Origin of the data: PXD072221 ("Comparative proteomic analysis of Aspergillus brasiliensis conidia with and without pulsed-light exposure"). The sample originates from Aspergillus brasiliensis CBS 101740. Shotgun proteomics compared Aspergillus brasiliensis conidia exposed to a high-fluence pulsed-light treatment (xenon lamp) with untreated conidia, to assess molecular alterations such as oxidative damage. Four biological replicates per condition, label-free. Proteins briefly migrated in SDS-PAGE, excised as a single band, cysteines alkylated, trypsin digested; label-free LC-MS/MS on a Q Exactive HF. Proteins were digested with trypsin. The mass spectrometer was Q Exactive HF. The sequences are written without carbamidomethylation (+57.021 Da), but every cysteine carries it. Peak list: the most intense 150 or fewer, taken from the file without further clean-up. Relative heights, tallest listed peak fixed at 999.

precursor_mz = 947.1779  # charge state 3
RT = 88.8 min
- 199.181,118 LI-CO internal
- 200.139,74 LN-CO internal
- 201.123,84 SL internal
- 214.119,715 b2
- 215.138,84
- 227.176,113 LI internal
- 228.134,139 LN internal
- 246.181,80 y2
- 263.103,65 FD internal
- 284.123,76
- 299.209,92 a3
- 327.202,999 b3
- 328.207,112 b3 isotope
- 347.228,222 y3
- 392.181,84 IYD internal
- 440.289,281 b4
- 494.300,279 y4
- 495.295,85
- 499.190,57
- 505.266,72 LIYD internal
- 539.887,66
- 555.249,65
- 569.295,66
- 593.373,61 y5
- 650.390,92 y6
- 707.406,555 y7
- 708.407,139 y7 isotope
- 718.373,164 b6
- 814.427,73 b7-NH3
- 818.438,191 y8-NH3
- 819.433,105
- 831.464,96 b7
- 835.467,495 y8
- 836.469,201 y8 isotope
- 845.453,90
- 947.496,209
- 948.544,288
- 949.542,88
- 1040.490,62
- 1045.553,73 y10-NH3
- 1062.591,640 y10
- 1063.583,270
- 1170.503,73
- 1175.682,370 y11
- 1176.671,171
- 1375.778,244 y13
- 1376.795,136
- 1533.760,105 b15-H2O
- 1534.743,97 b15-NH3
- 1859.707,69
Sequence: NVLIYDLGGGTFDVSLLNIQGGVFTVK
Probability correct: 99%
Modified residues: none
Molecular formula: C131H207N31O39
Monoisotopic mass: 2838.5167 Da
Intensity explained: 78%
Protein: Endoplasmic reticulum chaperone BIP (ASPBRDRAFT_42852, A0A1L9UIM5)
Organism: Aspergillus brasiliensis
Observed mass: 2838.512 Da